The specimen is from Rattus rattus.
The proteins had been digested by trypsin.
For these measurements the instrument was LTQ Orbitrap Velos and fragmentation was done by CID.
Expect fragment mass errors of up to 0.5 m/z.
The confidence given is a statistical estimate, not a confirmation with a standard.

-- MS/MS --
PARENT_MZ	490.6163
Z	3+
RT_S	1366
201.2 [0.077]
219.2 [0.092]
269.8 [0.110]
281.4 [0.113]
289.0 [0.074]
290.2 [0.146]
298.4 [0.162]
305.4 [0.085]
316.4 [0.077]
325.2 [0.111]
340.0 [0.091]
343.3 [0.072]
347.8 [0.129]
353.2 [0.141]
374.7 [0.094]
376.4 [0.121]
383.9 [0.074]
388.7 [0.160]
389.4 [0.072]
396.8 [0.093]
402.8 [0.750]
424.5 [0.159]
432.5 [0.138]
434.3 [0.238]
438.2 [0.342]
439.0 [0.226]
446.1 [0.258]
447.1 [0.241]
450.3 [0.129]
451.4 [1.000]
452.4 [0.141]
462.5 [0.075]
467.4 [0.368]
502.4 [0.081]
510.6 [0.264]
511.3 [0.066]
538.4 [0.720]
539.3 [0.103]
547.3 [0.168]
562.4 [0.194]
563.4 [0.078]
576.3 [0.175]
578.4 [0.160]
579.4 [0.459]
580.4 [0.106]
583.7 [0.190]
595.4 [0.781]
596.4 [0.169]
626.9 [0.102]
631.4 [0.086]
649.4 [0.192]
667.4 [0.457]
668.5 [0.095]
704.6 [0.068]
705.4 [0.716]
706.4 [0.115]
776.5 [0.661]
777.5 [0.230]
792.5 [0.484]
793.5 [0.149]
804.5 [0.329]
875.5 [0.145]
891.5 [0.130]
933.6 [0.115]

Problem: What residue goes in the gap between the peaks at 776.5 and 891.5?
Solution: Gap 115.0: aspartate (D), residue mass 115.0.

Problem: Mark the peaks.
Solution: 451.4: y1 +K(itraq8); 579.4: y2 +Q; 347.8: y3(2+) +D; 376.4: b1 +(itraq8)-A; 576.3: b3 +AE; 776.5: b5 +SI; 388.7: b5(2+); 891.5: b6 +D; 510.6: b7(2+) +Q; 434.3: y1-NH3; 562.4: y2-NH3; 452.4: y1 iso1; 563.4: y2-NH3 iso1; 580.4: y2 iso1; 777.5: b5 iso1

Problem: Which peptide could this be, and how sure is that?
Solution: (itraq8)-AAESIDQK(itraq8)
Conf.: 98%

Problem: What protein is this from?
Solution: Formin-binding protein 1 (Fnbp1, Q8R511, Rattus norvegicus), residues 255 to 262.